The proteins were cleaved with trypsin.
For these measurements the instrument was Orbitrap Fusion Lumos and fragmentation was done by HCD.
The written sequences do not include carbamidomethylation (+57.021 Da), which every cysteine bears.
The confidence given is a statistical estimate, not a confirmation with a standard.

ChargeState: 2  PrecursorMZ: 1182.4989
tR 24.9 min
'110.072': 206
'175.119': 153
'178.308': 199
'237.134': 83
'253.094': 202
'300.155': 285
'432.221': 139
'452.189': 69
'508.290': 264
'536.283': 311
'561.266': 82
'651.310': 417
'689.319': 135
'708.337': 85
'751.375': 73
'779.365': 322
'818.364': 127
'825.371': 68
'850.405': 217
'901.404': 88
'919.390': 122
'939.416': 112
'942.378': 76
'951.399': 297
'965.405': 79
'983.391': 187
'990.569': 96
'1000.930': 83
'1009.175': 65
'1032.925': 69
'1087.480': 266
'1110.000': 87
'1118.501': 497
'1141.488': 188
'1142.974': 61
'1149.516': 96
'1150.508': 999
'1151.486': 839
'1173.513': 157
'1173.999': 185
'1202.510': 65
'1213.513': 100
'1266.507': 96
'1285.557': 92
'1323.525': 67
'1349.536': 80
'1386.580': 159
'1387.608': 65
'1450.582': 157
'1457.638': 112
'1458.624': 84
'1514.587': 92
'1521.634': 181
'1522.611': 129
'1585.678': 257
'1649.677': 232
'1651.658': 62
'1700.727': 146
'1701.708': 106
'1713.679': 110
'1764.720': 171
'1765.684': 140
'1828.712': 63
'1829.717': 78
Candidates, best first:
- IGEVHDGAATM(+15.99)DWM(+15.99)EQEQER	very strong
PTMs: oxidation on M11 and oxidation on M14
Molecular formula: C96H146N28O38S2
Theoretical neutral mass: 2362.9794 Da
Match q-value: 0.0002
Measured neutral mass: 2362.983 Da
Fragment matches: imm H (110.072), y1 (175.119), internal VH (237.134), internal HD (253.094), b3 (300.155), y3 (432.221), a5 (508.290), b5 (536.283), y4 (561.266), b6 (651.310), y5 (689.319), b7 (708.337), a8 (751.375), b8 (779.365), y6 (818.364), b9 (850.405), y7-CH4SO (901.404), y7 (965.405), y16 2+ (983.391), y17-CH4SO 2+ (1000.930), y17 2+ (1032.925), y8-CH4SO (1087.480), b12-CH4SO (1149.516), y8 (1151.486), y9-CH4SO (1202.510), b12 (1213.513), y9 (1266.507), y10-CH4SO (1349.536), y11 (1514.587), y12-CH4SO (1521.634), y14-CH4SO (1649.677), y14 (1713.679), y15-CH4SO (1764.720), y15 (1828.712), y15 iso1 (1829.717)